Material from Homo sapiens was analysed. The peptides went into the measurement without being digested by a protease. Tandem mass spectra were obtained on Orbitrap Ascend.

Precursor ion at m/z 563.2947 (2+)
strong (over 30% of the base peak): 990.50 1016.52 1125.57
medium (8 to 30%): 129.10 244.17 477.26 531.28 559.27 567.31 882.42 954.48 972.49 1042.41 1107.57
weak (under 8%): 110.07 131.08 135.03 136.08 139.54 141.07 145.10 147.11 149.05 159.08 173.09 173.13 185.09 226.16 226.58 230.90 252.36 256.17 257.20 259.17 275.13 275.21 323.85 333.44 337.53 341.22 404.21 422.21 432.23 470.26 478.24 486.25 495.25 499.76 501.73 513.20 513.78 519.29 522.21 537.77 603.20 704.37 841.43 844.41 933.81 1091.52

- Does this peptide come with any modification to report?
  Negative.

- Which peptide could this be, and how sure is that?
  #1 GVQHHPPEPK	99%

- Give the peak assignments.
  110.07 Imm-H, 129.10 a2, 147.11 y1, 226.16 y2-H2O, 244.17 y2, 404.21 b4-H2O, 422.21 b4, 470.26 y4, 531.28 a5, 559.27 b5, 567.31 y5, 704.37 y6, 841.43 y7, 882.42 b8, 1125.57 p

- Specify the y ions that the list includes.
  y1, y2, y4, y5, y6 and y7.